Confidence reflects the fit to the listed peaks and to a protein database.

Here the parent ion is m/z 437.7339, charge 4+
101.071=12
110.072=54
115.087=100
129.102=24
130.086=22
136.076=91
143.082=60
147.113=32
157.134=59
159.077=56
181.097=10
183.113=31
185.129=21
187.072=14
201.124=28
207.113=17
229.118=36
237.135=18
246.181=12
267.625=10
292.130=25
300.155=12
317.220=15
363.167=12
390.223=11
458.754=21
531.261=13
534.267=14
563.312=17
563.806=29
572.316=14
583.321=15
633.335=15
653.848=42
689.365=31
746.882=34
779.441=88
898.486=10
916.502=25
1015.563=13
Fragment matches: 147.113 y1, 246.181 y2, 317.220 y3, 583.321 y5, 779.441 y7, 390.223 y7++, 916.502 y8, 458.754 y8++, 1015.563 y9, 572.316 y10++, 653.848 y11++, 689.365 y12++, 746.882 y13++, 143.082 b2, 129.102 y1-H2O, 130.086 y1-NH3, 898.486 y8-H2O, 563.312 y10-H2O++, 563.806 y10-NH3++, 115.087 a2, 157.134 internal AL-CO, 159.077 internal DA-CO, 185.129 internal AL, 187.072 internal DA, 201.124 internal LD-CO, 229.118 internal LD, 237.135 internal VH, 292.130 internal YQ, 300.155 internal ALD, 363.167 internal AYQ, 534.267 internal PVHEA, 633.335 internal PVHEAV, 101.071 imm. Q, 110.072 imm. H, 136.076 imm. Y
Likeliest peptide: AALDAYQVHPVHEAVK - 0.99
PTMs: none | Chemical formula: C79H122N22O23 | Mass error: +0.7 ppm | Matched intensity: 93% | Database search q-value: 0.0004 | Protein's organism: Burkholderia thailandensis

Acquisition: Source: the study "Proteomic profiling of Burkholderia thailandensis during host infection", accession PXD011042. The study's record names Homo sapiens and Burkholderia thailandensis. Sample conditions: extract: total lysate (input); fraction: gel band 10. enzyme=trypsin. Acquisition instrument: Q Exactive.